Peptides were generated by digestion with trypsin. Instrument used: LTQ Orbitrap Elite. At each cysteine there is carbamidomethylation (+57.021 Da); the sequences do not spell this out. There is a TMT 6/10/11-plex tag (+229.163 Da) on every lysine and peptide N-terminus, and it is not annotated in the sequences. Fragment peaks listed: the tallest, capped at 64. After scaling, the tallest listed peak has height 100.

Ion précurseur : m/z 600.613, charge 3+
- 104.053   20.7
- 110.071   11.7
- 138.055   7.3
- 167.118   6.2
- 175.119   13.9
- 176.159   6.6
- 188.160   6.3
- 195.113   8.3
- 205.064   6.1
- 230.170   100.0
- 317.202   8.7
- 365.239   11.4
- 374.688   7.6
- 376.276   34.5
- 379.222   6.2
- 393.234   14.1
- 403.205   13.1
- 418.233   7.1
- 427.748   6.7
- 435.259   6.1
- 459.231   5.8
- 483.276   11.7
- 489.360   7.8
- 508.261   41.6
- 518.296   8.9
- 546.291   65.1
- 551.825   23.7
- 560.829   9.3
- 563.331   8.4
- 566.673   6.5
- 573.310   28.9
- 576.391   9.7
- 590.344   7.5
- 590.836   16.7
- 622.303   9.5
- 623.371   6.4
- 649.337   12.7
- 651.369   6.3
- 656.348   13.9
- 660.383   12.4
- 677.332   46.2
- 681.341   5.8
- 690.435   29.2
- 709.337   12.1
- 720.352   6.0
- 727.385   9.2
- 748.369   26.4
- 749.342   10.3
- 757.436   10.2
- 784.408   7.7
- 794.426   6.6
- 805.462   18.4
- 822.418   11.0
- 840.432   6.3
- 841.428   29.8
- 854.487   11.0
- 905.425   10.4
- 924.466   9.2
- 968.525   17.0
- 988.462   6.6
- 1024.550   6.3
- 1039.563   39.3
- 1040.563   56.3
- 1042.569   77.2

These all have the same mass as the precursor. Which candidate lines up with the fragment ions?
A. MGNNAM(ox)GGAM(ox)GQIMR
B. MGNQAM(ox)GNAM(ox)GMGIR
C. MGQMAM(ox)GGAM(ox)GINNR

Candidate C. Ion matches (b and y): 2 for A, 2 for B and 9 for C.

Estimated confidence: 0.99
Peak annotations: {"imm. M": 104.05, "y1": 175.12, "cleaved tag": 230.17, "y3": 403.21, "b2": 418.23, "a3": 518.30, "b3": 546.29, "y5": 573.31, "a4": 649.34, "y6-CH4SO": 656.35, "b4": 677.33, "y6": 720.35, "y7-CH4SO": 727.39, "b5": 748.37, "y8-CH4SO": 784.41, "y9-CH4SO": 841.43, "y9": 905.43, "y10-CH4SO": 988.46}